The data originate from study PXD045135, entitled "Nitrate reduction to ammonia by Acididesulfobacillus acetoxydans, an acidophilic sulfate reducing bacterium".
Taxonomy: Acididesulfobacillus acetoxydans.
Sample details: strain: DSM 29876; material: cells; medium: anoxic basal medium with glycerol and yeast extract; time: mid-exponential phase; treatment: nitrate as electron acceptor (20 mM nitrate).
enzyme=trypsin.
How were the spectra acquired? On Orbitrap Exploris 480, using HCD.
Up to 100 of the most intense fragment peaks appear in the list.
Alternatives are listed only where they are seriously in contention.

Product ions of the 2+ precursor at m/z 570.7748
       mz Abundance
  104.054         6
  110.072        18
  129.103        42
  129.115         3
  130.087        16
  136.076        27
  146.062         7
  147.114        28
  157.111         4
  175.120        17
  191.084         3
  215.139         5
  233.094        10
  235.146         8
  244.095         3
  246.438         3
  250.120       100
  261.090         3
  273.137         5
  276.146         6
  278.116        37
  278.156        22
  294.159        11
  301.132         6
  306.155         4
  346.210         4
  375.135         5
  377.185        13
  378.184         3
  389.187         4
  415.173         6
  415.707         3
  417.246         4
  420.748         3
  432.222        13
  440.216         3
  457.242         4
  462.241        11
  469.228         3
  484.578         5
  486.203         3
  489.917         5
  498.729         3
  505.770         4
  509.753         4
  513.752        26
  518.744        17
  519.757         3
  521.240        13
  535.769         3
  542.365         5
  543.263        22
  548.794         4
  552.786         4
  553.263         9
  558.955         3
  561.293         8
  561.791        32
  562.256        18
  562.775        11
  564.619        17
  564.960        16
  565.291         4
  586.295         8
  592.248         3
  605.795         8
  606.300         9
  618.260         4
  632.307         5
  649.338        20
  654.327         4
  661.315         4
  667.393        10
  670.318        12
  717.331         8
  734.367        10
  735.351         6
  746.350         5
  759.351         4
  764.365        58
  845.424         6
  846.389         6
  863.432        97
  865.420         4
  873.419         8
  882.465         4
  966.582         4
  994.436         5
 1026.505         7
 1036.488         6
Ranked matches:
* NYVDKNEMK, 0.99
Elemental formula: C48H77N13O17S
Calculated monoisotopic mass: 1139.5281 Da
Precursor error: +6.1 ppm
Intensity explained: 57%
Bonds covered: 7 of 8
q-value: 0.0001
Protein match: PTS system, Lactose/Cellobiose specific IIB subunit (DEACI_3091, A0A8S0XD12)
Protein positions: 72-80
Organism: Acididesulfobacillus acetoxydans
Peak assignments: 147.114 -> y1, 278.156 -> y2, 521.240 -> y4, 649.338 -> y5, 764.365 -> y6, 863.432 -> y7, 432.222 -> y7²⁺, 1026.505 -> y8, 513.752 -> y8²⁺, 278.116 -> b2, 377.185 -> b3, 994.436 -> b8, 129.103 -> y1-H2O, 130.087 -> y1-NH3, 389.187 -> y3-H2O, 632.307 -> y5-NH3, 746.350 -> y6-H2O, 845.424 -> y7-H2O, 261.090 -> b2-NH3, 717.331 -> b6-NH3, 250.120 -> a2, 562.256 -> p-NH3²⁺, 244.095 -> NE internal, 375.135 -> NEM internal, 457.242 -> VDKN internal, 104.054 -> imm M, 136.076 -> imm Y
Probable co-eluting peptide: EGASQHLAAGAK (2+), giving 346.210 -> y4, 417.246 -> y5, 667.393 -> y7, 865.420 -> b9